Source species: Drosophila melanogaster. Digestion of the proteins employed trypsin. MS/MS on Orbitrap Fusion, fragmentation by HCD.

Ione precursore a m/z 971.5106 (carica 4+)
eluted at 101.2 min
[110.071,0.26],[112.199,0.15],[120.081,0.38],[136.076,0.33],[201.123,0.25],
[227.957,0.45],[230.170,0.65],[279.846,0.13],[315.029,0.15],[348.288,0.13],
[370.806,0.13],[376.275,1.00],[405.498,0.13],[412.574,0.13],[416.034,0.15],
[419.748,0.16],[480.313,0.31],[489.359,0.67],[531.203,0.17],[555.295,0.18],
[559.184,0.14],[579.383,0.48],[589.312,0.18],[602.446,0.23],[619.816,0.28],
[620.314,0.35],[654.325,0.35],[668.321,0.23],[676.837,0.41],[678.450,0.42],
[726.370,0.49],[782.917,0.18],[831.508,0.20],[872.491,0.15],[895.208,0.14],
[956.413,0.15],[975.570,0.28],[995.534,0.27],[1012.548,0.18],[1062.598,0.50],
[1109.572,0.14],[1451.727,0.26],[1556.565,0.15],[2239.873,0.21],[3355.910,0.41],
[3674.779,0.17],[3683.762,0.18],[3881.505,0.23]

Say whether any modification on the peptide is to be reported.
Reportable modification: yes; a TMT 6/10/11-plex tag on the N-terminus, carbamidomethylation on C14 and a TMT 6/10/11-plex tag on K31.

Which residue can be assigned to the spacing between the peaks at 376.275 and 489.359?
A residue mass of 113.084, that of leucine or isoleucine (L/I), matches the observed gap of 113.084.

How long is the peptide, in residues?
31 residues.

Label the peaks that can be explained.
y1 +K[TMT6plex] 376.275, y2 +I 489.359, y3 +I 602.446, y5 +DN 831.508, y7 +GS 975.570, y8 +S 1062.598, b2 +[TMT6plex]-HI 480.313, b3 +V 579.383, b4 +V 678.450, b7 +SDD 995.534, b8 +N 1109.572, b8^2+ 555.295, b9^2+ +E 619.816, b10^2+ +N 676.837, b11 +V 1451.727, b11^2+ 726.370, b12^2+ +L 782.917, b10-NH3^2+ 668.321, int IS 201.123, immonium H 110.071, intact tag 230.170, b9^2+ isotope 620.314

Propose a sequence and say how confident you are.
[TMT6plex]-HIVVSDDNENVLVC[Carbamidomethyl]TEDNAIQLISGSDNIIK[TMT6plex] - 99%

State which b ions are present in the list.
b2, b3, b4, b7, b8, b9, b10, b11 and b12.

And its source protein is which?
LD30416p (l(2)05287, Q95RG7), residues 293 to 323.

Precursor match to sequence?
m/z calculated: 971.5094. Resulting error: +1.2 ppm.